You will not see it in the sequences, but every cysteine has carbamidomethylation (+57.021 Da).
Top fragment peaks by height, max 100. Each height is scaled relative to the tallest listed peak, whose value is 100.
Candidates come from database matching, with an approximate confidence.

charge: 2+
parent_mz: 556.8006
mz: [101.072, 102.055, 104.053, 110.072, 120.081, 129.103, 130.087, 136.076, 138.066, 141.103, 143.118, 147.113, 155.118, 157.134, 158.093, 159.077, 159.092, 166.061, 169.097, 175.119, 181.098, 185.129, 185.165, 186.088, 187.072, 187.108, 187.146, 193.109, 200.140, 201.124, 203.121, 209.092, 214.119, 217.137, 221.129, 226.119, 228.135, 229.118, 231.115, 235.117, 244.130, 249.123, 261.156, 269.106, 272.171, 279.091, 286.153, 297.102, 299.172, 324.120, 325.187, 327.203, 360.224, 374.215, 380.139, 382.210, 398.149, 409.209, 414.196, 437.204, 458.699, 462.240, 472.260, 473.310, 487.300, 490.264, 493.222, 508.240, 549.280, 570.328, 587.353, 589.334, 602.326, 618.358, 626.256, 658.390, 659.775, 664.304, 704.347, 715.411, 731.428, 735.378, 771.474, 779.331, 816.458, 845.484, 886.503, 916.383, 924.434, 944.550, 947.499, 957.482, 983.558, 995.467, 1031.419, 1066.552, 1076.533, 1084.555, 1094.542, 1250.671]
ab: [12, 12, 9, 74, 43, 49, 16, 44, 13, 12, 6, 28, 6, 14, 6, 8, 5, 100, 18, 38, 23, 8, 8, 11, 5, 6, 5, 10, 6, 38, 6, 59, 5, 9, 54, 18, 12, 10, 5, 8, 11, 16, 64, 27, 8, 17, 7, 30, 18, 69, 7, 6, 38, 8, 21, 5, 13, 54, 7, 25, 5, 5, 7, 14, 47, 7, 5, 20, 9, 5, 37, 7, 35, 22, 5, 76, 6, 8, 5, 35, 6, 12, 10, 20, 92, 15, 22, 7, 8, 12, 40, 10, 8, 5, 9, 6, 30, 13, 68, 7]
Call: EPDLANIVNK [99%]
Elemental formula: C48H81N13O17; Calculated mass: 1111.5873 Da; Mass error: -0.6 ppm; Explained intensity: 29%; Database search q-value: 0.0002; From protein: C2 domain-containing protein (Tb11.02.1980, Q385X5); Location: 416-425; Stretches of unproven order: none
Marked peaks:
y1 147.113
y2 261.156
y3 360.224
y4 473.310
y5 587.353
y6 658.390
y7 771.474
y8 886.503
y9 983.558
y1-H2O 129.103
y1-NH3 130.087
y2-NH3 244.130
y5-NH3 570.328
b2-H2O 209.092
b3-H2O 324.120
b4-H2O 437.204
b5-H2O 508.240
a1 102.055
internal LAN 299.172
internal NIV 327.203
internal DLAN 414.196

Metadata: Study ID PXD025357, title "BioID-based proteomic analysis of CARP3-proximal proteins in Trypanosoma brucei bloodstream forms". Organism: Trypanosoma brucei. Recorded for this sample: material: cells; time: bloodstream form. Enzymatic digestion was performed using trypsin. The mass spectrometer used for acquisition was Q Exactive. Note that fragments of known charge are reported as if singly charged.